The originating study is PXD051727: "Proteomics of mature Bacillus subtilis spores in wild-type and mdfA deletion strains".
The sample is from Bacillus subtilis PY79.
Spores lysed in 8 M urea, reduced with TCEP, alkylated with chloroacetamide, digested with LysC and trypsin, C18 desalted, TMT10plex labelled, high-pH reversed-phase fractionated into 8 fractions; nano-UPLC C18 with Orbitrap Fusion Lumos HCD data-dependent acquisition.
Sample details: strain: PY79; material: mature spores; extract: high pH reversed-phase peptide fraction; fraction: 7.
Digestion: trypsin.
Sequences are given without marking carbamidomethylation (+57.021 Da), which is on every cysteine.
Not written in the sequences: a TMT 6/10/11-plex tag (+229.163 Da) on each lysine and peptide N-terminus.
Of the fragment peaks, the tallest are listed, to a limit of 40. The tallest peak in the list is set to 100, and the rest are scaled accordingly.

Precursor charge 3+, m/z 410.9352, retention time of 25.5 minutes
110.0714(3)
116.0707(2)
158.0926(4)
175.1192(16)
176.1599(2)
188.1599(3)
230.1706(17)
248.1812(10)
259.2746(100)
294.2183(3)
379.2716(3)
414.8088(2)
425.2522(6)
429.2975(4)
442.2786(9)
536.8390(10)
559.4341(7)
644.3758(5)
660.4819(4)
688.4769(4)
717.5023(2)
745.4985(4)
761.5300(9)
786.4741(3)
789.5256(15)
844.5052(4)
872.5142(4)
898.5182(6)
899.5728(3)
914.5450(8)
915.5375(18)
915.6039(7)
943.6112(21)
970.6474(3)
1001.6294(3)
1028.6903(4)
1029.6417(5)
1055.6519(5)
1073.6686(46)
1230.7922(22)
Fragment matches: 1230.7922 [precursor], 230.1706 [intact tag], 175.1192 [y(1)], 789.5256 [b(3)], 442.2786 [y(4)], 761.5300 [a(3)], 559.4341 [a(1)], 425.2522 [y(4)-NH3], 644.3758 [y(6)], 158.0926 [y(1)-NH3], 660.4819 [a(2)], 688.4769 [b(2)], 294.2183 [b(1) 2+]
Peptide matches:
  KTTPGLR [0.99]
Molecular formula: C49[13C]8H101N13[15N]2O14
Error: -1.9 ppm
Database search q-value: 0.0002
Source protein: Probable nicotinate-nucleotide pyrophosphorylase [carboxylating] (nadC, P39666)
Location: 131-137
Protein's organism: Bacillus subtilis
Neutral mass: 1229.784 Da
Order not fixed by the main ion series: P4-L6